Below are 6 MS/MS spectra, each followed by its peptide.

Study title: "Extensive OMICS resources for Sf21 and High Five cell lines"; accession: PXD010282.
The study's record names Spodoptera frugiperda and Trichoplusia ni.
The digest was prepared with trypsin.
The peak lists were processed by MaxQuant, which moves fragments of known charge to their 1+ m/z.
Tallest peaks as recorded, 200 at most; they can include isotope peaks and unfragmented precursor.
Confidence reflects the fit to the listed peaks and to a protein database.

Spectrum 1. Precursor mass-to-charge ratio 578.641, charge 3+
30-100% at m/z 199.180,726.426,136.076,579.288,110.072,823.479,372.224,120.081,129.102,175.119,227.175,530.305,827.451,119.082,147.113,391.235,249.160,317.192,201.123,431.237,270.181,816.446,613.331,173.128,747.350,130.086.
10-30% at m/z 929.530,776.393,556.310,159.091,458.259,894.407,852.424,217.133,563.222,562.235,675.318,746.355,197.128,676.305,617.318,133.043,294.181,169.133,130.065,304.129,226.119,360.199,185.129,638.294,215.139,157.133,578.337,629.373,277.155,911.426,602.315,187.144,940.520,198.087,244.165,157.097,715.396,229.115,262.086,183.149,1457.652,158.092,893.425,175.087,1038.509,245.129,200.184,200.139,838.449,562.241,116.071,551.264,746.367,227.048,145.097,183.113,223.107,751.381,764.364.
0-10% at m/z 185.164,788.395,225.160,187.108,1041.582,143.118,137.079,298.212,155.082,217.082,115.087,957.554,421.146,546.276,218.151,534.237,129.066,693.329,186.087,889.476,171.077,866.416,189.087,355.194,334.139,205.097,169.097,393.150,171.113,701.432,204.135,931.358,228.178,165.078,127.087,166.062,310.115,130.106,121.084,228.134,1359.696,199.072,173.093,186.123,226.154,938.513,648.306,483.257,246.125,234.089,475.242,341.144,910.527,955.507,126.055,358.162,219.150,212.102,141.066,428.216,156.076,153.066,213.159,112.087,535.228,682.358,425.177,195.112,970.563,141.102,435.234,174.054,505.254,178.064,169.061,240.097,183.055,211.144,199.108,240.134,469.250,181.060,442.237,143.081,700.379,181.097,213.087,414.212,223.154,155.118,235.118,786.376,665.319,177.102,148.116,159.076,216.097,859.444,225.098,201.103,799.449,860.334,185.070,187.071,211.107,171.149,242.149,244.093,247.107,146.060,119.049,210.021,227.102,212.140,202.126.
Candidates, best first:
1. QGGAEHLAFPPVVAGGAR (confidence 0.99)
Chemical formula: C77H120N24O22 | Monoisotopic mass: 1732.9009 Da | Intensity explained: 25%
Fragment ions: y1+ +R 175.12, y4+ +GGA 360.20, y5+ +A 431.24, y6+ +V 530.31, y7+ +V 629.37, y8+ +P 726.43, y9+ +P 823.48, y11+ +AF 1041.58, b2+ +QG 186.09, b7+ 693.33, b8+ +A 764.36, y5-NH3+ 414.21, b2-NH3+ 169.06, b3-H2O+ 225.10, b5-H2O+ 425.18, b6-H2O+ 562.24, b6-NH3+ 563.22, b7-H2O+ 675.32, b7-NH3+ 676.31, b8-H2O+ 746.36, b9-H2O+ 893.43, b9-NH3+ 894.41, a2+ 158.09, internal VAG 228.13, internal VVA 270.18, internal PPV 294.18, imm H 110.07, imm R-NH3 112.09, imm F 120.08, imm F isotope 121.08

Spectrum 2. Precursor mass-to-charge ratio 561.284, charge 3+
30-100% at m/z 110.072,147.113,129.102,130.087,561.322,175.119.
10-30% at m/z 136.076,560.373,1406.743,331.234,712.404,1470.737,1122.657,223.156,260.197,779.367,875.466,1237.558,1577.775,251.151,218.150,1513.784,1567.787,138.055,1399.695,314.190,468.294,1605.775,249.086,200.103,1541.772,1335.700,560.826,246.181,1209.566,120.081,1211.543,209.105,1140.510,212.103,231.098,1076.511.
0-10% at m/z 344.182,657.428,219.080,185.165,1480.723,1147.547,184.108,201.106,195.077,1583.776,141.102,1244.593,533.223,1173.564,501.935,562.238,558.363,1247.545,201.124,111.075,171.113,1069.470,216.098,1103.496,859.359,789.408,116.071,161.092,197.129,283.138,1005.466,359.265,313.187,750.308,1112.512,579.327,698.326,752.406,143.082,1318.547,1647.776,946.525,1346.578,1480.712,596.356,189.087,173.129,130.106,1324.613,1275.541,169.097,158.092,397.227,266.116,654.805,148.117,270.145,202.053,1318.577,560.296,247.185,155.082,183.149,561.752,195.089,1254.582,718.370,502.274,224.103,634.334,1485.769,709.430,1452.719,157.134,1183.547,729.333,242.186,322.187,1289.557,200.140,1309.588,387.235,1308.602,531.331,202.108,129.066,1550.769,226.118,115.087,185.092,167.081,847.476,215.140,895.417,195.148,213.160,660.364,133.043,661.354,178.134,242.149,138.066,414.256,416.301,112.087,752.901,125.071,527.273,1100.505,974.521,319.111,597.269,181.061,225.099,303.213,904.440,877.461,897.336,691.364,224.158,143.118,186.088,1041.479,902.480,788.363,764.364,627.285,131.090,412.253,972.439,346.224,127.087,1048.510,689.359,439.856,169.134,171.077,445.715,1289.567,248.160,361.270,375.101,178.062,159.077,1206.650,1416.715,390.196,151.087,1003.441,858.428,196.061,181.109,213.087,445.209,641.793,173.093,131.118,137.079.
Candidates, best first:
1. NPAEREEM[Oxidation]LQHALK (confidence 0.99)
Chemical formula: C70H116N22O24S | Monoisotopic mass: 1680.8254 Da | Intensity explained: 33%
Fragment ions: y1+ +K 147.11, y2+ +L 260.20, y3+ +A 331.23, y4+ +H 468.29, y5+ +Q 596.36, y6+ +L 709.43, y11+ 1399.70, y12+ +A 1470.74, y13+ +P 1567.79, b2+ +NP 212.10, b3+ +A 283.14, y1-H2O+ 129.10, y1-NH3+ 130.09, y2-H2O+ 242.19, y5-NH3+ 579.33, y11-CH4SO+ 1335.70, y12-CH4SO+ 1406.74, y12-H2O+ 1452.72, y13-NH3+ 1550.77, b2-NH3+ 195.08, b3-NH3+ 266.12, b9-NH3+ 1069.47, a2+ 184.11, internal HAL 322.19, imm H 110.07, imm R-NH3 112.09, imm H isotope 111.08, y1-H2O+ isotope 130.11, y1-NH3+ isotope 131.09, y1+ isotope 148.12

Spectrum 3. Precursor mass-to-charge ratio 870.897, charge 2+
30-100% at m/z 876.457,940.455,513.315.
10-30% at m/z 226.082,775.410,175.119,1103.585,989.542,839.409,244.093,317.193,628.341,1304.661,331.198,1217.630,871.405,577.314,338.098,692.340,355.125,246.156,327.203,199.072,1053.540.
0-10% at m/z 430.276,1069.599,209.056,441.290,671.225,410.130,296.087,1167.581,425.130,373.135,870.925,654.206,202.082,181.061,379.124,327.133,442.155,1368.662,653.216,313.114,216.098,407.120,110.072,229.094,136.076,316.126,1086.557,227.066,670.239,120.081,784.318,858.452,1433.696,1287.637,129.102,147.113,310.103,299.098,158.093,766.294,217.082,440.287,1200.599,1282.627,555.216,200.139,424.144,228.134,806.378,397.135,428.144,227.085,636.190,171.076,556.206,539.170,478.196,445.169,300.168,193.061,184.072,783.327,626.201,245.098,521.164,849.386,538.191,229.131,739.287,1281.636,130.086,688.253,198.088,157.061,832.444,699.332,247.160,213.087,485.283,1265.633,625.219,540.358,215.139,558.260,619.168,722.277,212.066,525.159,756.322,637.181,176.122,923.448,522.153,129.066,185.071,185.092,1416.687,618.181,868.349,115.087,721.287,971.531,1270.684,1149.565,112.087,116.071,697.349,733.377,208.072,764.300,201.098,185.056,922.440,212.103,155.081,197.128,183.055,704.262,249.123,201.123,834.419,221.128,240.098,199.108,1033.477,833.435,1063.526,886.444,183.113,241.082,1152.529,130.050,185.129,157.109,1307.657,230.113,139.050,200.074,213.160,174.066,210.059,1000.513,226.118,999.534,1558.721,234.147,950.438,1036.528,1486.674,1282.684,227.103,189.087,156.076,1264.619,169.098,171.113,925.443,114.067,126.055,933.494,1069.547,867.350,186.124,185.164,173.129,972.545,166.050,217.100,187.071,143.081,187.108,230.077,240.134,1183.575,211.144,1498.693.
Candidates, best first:
1. ENESNNITFDM[Oxidation]LAAR (confidence 0.99)
Chemical formula: C71H113N21O28S | Monoisotopic mass: 1739.7785 Da | Intensity explained: 61% | Source protein: Enhancer of yellow 2 transcription factor (LOC118278830, A0A2H1WSA5)
Fragment ions: y1+ +R 175.12, y2+ +A 246.16, y3+ +A 317.19, y4+ +L 430.28, y5+ +M[Oxidation] 577.31, y6+ +D 692.34, y7+ +F 839.41, y8+ +T 940.46, y9+ +I 1053.54, y10+ +N 1167.58, y11+ +N 1281.64, y12+ +S 1368.66, y14++ +NE 806.38, b2+ +EN 244.09, b3+ +E 373.14, b6+ +SNN 688.25, y1-H2O+ 157.11, y1-NH3+ 158.09, y2-NH3+ 229.13, y3-NH3+ 300.17, y5-CH4SO+ 513.32, y6-CH4SO+ 628.34, y7-CH4SO+ 775.41, y8-CH4SO+ 876.46, y8-H2O+ 922.44, y9-CH4SO+ 989.54, y10-CH4SO+ 1103.59, y10-H2O+ 1149.57, y11-CH4SO+ 1217.63, y12-CH4SO+ 1304.66, y13-CH4SO+ 1433.70, b2-H2O+ 226.08, b2-NH3+ 227.07, b3-H2O+ 355.13, b4-H2O+ 442.16, b5-H2O+ 556.21, b6-H2O+ 670.24, b6-NH3+ 671.23, b7-H2O+ 783.33, b7-NH3+ 784.32, a2+ 216.10, internal SNN 316.13, internal NESN 445.17, imm R-NH3 112.09, imm F 120.08, y1+ isotope 176.12, a2+ isotope 217.10, b2-H2O+ isotope 227.09, b2+ isotope 245.10, y2+ isotope 247.16

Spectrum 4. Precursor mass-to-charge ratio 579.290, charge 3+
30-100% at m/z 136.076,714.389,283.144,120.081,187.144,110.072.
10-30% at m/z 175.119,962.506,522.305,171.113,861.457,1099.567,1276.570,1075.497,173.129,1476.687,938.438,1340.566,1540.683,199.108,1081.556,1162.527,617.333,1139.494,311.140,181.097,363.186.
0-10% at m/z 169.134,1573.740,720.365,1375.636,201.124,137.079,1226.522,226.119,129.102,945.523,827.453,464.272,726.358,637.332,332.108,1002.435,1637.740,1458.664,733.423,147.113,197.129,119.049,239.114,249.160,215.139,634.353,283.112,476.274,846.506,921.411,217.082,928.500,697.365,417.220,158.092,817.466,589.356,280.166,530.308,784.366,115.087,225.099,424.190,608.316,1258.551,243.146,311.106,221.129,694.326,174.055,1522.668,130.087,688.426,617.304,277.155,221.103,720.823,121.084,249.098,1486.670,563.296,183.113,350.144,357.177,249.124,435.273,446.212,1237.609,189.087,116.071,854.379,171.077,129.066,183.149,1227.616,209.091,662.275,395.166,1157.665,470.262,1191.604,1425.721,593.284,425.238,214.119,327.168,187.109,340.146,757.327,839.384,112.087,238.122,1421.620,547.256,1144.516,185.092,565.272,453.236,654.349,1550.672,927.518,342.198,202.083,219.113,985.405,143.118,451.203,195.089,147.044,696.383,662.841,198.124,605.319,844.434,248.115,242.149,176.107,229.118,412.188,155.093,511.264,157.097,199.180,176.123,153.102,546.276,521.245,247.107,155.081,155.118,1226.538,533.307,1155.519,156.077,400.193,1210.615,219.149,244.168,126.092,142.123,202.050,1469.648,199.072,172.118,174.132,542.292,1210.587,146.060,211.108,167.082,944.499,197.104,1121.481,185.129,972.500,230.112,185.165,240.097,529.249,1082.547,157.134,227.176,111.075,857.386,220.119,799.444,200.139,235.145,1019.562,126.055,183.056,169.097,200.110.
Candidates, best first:
1. YFTPQHTFPSLQNR (confidence 0.99)
Chemical formula: C80H114N22O22 | Monoisotopic mass: 1734.8478 Da | Intensity explained: 48%
Fragment ions: y1+ +R 175.12, y3+ +QN 417.22, y4+ +L 530.31, y5+ +S 617.33, y6+ +P 714.39, y7+ +F 861.46, y8+ +T 962.51, y9+ +H 1099.57, y10+ +Q 1227.62, y11++ +P 662.84, y12+ +T 1425.72, b2+ +YF 311.14, b3+ +T 412.19, y1-NH3+ 158.09, y3-NH3+ 400.19, y6-H2O+ 696.38, y6-NH3+ 697.37, y7-NH3+ 844.43, y8-H2O+ 944.50, y9-H2O+ 1081.56, y10-NH3+ 1210.59, b6-NH3+ 757.33, b7-H2O+ 857.39, a2+ 283.14, internal PS-CO 157.10, internal PS-H2O 167.08, internal TP-CO 171.11, internal SL-CO 173.13, internal TP-H2O 181.10, internal SL-H2O 183.11, internal PS 185.09, internal PQ-CO 198.12, internal TP 199.11, internal SL 201.12, internal HT-H2O 221.10, internal FT-CO 221.13, internal PQ 226.12, internal HT 239.11, internal LQ 242.15, internal FT 249.12, internal TPQ 327.17, imm H 110.07, imm R-NH3 112.09, imm F 120.08, imm Y 136.08, imm H isotope 111.08, imm F isotope 121.08, imm Y isotope 137.08, internal TP-CO isotope 172.12, internal SL-CO isotope 174.13, y1+ isotope 176.12, internal TP isotope 200.11

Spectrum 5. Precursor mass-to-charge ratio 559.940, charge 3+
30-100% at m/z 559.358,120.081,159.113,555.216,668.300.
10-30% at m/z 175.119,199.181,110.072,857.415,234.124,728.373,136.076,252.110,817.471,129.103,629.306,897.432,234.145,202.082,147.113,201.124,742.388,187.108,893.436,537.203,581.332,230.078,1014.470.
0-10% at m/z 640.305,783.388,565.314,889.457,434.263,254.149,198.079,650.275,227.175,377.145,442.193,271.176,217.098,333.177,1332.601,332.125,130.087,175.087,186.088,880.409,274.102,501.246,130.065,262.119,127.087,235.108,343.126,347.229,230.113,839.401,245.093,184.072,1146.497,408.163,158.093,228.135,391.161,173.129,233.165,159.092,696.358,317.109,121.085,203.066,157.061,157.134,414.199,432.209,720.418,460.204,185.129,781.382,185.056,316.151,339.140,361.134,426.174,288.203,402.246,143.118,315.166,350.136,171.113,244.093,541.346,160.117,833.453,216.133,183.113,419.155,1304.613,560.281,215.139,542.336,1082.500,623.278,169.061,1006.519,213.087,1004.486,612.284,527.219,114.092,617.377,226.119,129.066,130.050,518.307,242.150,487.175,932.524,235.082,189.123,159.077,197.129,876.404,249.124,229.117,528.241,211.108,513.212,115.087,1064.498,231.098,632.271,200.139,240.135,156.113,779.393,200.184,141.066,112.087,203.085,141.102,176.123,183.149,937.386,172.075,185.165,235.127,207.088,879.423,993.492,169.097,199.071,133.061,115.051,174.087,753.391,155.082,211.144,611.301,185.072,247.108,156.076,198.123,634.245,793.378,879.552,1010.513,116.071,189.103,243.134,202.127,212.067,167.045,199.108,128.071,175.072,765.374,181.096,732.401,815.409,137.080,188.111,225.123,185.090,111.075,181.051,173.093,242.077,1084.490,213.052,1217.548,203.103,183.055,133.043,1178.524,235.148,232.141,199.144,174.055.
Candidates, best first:
1. HNSSELLNSDFSLSK (confidence 0.99)
Chemical formula: C71H112N20O27 | Monoisotopic mass: 1676.8006 Da | Intensity explained: 29%
Fragment ions: y1+ +K 147.11, y2+ +S 234.15, y3+ +L 347.23, y4+ +S 434.26, y5+ +F 581.33, y6+ +D 696.36, y7+ +S 783.39, y8+ +N 897.43, y9+ +L 1010.51, b2+ +HN 252.11, b3+ +S 339.14, b4+ +S 426.17, b5+ +E 555.22, b6+ +L 668.30, b7+ +L 781.38, y1-H2O+ 129.10, y1-NH3+ 130.09, y2-H2O+ 216.13, y7-H2O+ 765.37, y8-H2O+ 879.42, y8-NH3+ 880.41, y9-NH3+ 993.49, b2-NH3+ 235.08, b4-H2O+ 408.16, b5-H2O+ 537.20, a5+ 527.22, a6+ 640.31, a7+ 753.39, internal LNS 315.17, internal NSD 317.11, internal SDF-H2O 332.13, internal SDF 350.14, imm H 110.07, imm F 120.08, imm H isotope 111.08, imm F isotope 121.09

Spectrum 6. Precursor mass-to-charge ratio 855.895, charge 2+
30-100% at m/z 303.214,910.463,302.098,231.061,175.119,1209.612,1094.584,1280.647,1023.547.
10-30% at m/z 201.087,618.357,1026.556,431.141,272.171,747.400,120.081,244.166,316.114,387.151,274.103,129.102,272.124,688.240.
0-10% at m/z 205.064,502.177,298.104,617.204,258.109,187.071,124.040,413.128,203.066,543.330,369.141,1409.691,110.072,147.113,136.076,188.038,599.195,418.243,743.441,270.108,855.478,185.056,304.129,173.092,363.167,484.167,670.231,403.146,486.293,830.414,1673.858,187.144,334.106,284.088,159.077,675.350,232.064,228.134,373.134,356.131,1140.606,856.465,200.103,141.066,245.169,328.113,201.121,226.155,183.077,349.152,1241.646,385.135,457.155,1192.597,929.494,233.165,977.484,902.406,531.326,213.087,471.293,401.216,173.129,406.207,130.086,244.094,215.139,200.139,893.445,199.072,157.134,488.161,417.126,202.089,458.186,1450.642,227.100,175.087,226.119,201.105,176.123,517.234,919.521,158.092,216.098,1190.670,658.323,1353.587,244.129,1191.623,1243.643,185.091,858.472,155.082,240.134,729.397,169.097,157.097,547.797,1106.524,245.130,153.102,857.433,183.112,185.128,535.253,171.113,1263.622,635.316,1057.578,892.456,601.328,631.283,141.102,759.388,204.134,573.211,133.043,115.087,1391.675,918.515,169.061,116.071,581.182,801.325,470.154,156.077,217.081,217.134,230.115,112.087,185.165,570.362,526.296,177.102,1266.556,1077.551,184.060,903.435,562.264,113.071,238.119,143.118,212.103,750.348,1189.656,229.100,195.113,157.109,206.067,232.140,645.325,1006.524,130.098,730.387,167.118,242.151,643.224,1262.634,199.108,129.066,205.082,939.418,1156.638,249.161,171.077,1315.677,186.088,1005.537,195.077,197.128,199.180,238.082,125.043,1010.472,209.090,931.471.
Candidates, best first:
1. DDAEADAIYESIDKR (confidence 0.99)
Chemical formula: C71H111N19O30 | Monoisotopic mass: 1709.7744 Da | Intensity explained: 65%
Fragment ions: y1+ +R 175.12, y2+ +K 303.21, y3+ +D 418.24, y4+ +I 531.33, y5+ +S 618.36, y6+ +E 747.40, y7+ +Y 910.46, y8+ +I 1023.55, y9+ +A 1094.58, y9++ 547.80, y10+ +D 1209.61, y11+ +A 1280.65, y12+ +E 1409.69, b2+ +DD 231.06, b3+ +A 302.10, b4+ +E 431.14, b5+ +A 502.18, b6+ +D 617.20, b7+ +A 688.24, b8+ +I 801.33, y1-H2O+ 157.11, y1-NH3+ 158.09, y3-NH3+ 401.22, y5-NH3+ 601.33, y7-H2O+ 892.46, y8-H2O+ 1005.54, y8-NH3+ 1006.52, y9-NH3+ 1077.55, y11-H2O+ 1262.63, y11-NH3+ 1263.62, y12-H2O+ 1391.68, b3-H2O+ 284.09, b4-H2O+ 413.13, b5-H2O+ 484.17, b6-H2O+ 599.20, b7-H2O+ 670.23, a2+ 203.07, a3+ 274.10, a4+ 403.15, internal AI-CO 157.13, internal DA-CO 159.08, internal AE-CO 173.09, internal SI-CO 173.13, internal AE-H2O 183.08, internal SI-H2O 183.11, internal AI 185.13, internal DA 187.07, internal ES-H2O 199.07, internal AE 201.09, internal SI 201.12, internal ES 217.08, internal DK 244.13, internal ADA 258.11, internal AEA 272.12, internal DAE-H2O 298.10, internal DAE 316.11, internal DAEA 387.15, imm R-NH3 112.09, imm Y 136.08, y1+ isotope 176.12, internal AE isotope 202.09, b2+ isotope 232.06